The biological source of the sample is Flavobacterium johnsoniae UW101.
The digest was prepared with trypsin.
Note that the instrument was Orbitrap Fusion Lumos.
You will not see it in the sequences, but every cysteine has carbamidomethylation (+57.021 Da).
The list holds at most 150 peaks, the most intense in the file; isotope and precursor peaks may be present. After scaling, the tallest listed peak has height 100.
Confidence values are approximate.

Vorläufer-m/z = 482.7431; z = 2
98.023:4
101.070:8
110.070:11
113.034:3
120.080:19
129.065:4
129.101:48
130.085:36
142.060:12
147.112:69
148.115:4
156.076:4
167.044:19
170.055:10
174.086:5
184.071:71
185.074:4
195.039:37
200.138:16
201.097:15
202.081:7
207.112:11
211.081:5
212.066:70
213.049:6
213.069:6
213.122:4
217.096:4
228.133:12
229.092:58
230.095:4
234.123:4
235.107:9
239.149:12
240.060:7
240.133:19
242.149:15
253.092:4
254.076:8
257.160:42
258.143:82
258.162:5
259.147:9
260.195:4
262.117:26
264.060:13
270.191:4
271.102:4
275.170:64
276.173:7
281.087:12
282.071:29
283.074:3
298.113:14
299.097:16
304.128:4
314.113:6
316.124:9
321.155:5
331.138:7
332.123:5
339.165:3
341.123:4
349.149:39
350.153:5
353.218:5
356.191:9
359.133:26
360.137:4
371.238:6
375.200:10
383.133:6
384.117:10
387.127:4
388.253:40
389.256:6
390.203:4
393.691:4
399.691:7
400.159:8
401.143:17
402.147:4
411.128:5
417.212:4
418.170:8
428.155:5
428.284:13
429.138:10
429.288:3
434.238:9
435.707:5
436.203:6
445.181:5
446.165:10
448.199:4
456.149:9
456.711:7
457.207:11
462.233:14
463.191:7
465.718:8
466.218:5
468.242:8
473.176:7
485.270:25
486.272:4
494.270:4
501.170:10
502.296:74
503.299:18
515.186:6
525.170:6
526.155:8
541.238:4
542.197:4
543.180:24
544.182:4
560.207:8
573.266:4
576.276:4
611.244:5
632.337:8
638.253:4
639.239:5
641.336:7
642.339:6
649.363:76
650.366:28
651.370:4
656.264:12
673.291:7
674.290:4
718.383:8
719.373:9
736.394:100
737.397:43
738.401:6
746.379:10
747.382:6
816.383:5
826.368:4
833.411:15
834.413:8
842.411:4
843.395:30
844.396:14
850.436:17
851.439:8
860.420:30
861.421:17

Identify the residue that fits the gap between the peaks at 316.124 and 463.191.
They sit 147.067 apart, and that matches phenylalanine (F) (residue mass 147.068).

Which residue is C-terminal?
Residue: lysine (K).

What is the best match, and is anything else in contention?
NNSFNIQK
Estimated probability: 99%
Next best: none close

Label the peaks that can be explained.
101.070 immonium Q, 120.080 immonium F, 129.101 y1-H2O, 130.085 y1-NH3, 147.112 y1, 148.115 y1 isotope, 174.086 internal NS-CO, 184.071 internal NS-H2O, 185.074 internal NS-H2O isotope, 200.138 internal NI-CO, 201.097 a2, 202.081 internal NS, 207.112 internal SF-CO, 211.081 b2-H2O, 212.066 b2-NH3, 213.069 b2-NH3 isotope, 217.096 internal SF-H2O, 228.133 internal NI, 229.092 b2, 230.095 b2 isotope, 234.123 internal FN-CO, 235.107 internal SF, 242.149 internal IQ, 257.160 y2-H2O, 258.143 y2-NH3, 258.162 y2-H2O isotope, 259.147 y2-NH3 isotope, 262.117 internal FN, 275.170 y2, 276.173 y2 isotope, 298.113 b3-H2O, 299.097 b3-NH3, 316.124 b3, 331.138 internal NSF-H2O, 349.149 internal NSF, 350.153 internal NSF isotope, 356.191 internal NIQ, 375.200 internal FNI, 388.253 y3, 389.256 y3 isotope, 417.212 y7-NH3^2, 445.181 b4-H2O, 446.165 b4-NH3, 462.233 internal SFNI, 463.191 b4, 485.270 y4-NH3, 486.272 y4-NH3 isotope, 502.296 y4, 503.299 y4 isotope, 560.207 b5-NH3, 632.337 y5-NH3, 649.363 y5, 650.366 y5 isotope, 651.370 y5 2nd isotope, 673.291 b6-NH3, 674.290 b6-NH3 isotope, 718.383 y6-H2O, 719.373 y6-NH3, 736.394 y6, 737.397 y6 isotope, 738.401 y6 2nd isotope, 833.411 y7-NH3, 834.413 y7-NH3 isotope, 850.436 y7, 851.439 y7 isotope